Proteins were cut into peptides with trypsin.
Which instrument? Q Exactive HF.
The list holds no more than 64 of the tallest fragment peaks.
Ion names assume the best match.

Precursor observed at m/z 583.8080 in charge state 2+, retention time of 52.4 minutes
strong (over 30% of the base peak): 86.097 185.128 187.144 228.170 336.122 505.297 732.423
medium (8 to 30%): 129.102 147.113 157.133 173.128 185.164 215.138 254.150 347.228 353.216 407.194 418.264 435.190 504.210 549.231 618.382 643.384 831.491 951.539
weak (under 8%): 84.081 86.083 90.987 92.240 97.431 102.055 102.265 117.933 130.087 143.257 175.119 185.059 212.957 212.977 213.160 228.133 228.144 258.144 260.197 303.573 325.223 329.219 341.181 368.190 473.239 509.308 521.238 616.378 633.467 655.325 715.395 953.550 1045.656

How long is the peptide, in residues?
Residues: 11.

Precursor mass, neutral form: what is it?
1165.601 Da [(m/z − 1.00728) × 2].

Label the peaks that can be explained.
84.081: imm(K-17) | 86.097: imm(L/I) | 129.102: y1-18 | 130.087: y1-17 | 147.113: y1 | 157.133: a2 | 185.128: b2 | 228.133: internal NI | 260.197: y2 | 329.219: y3-18 | 336.122: b3 | 347.228: y3 | 407.194: a4 | 418.264: y4 | 435.190: b4 | 505.297: y5 | 521.238: a5 | 549.231: b5 | 618.382: y6 | 715.395: y7-17 | 732.423: y7 | 831.491: y8

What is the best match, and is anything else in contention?
LAC(triox)VNISASLK [0.90]

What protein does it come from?
Ganglioside GM2 activator (GM2A, E1BI28), residues 171 to 181.

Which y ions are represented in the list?
y1, y2, y3, y4, y5, y6, y7 and y8.

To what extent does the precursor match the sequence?
The m/z should be 583.8079 in theory, so the error is +0.1 ppm.